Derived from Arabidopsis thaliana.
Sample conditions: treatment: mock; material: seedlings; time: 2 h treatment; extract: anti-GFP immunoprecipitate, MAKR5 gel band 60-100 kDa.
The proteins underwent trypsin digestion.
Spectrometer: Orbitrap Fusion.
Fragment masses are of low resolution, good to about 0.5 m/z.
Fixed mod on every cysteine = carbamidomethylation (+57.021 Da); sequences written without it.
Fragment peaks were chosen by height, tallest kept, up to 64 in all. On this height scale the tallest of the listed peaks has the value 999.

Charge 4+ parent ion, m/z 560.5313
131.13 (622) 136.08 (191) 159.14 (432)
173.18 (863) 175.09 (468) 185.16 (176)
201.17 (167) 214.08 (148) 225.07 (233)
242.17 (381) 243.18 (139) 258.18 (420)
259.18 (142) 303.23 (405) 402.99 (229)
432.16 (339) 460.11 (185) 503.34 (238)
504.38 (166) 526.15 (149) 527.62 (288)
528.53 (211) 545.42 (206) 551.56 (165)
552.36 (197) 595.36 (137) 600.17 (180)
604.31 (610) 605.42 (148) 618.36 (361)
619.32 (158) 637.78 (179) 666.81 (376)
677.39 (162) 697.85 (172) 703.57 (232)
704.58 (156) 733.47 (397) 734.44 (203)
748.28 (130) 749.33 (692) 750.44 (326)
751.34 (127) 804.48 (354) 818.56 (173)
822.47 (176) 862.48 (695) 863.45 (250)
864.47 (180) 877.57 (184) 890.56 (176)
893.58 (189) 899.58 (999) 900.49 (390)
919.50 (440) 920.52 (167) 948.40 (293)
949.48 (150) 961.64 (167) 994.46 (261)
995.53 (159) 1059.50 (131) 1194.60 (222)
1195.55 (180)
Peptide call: LQSIYERLDAMDAETAEKR
Match confidence: 0.99
Elemental formula: C94H155N27O34S; Precursor error: +0.5 ppm; Share of listed intensity explained: 41%; Cleavages seen: 12 of 18; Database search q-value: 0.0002; Protein match: ABC transporter F family member 1 (ABCF1, Q9FJH6); Position in protein: 173-191; Species: Arabidopsis thaliana; Residues whose order the peaks leave open: L1-Q2, Y5-A10
Matched peaks: 136.08 imm Y; 175.09 y1; 214.08 a2; 242.17 b2; 303.23 y2; 402.99 y7(2+); 432.16 y3; 503.34 y4; 526.15 y9(2+); 552.36 y10-H2O(2+); 595.36 b10(2+); 600.17 y15(3+); 604.31 y5; 637.78 y16(3+); 733.47 y6; 804.48 y7; 818.56 b14(2+); 862.48 a7; 890.56 b7 or y15-H2O(2+); 899.58 y15(2+); 919.50 y8; 920.52 y8 M+1